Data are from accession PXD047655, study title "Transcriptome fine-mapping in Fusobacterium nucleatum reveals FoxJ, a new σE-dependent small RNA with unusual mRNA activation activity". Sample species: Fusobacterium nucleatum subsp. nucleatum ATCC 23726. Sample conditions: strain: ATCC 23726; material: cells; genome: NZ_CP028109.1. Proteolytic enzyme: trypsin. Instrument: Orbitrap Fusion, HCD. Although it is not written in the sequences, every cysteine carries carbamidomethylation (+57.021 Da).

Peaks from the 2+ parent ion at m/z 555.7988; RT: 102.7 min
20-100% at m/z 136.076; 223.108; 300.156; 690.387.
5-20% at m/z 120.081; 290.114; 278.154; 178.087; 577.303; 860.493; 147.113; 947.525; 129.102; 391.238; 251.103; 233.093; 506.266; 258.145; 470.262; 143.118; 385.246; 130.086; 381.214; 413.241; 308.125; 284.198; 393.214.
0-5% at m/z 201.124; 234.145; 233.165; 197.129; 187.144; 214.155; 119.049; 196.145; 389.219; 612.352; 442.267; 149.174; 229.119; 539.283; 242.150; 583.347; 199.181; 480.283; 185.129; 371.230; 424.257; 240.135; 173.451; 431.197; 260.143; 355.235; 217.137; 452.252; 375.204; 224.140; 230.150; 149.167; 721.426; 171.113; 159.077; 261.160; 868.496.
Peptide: YSGILADIMK
Confidence in the match: high, 99%
Molecular formula: C50H83N11O15S | Matched intensity: 72% | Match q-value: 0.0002 | Protein match: DNA polymerase I (polA, D5RBN6) | Taxon: Fusobacterium nucleatum | Order taken from the database: none
Marked peaks: 129.102: y1-18; 130.086: y1-17; 136.076: imm Y; 143.118: internal GI-28; 147.113: y1; 171.113: internal GI; 185.129: internal LA; 201.124: internal DI-28; 223.108: a2; 229.119: internal DI; 233.093: b2-18; 240.135: internal SGI-18; 251.103: b2; 258.145: internal SGI; 260.143: y2-18; 278.154: y2; 284.198: internal GIL; 290.114: b3-18; 300.156: internal LAD; 308.125: b3; 355.235: internal GILA; 371.230: internal SGIL; 391.238: y3; 413.241: internal ILAD; 431.197: internal ADIM; 506.266: y4; 577.303: y5; 690.387: y6; 860.493: y8; 947.525: y9
Likely interfering peptide: QLFLQVFSK/2 at m/z 555.32, with 234.145: y2; 242.150: b2; 381.214: y3; 389.219: b3; 480.283: y4; 721.426: y6; 868.496: y7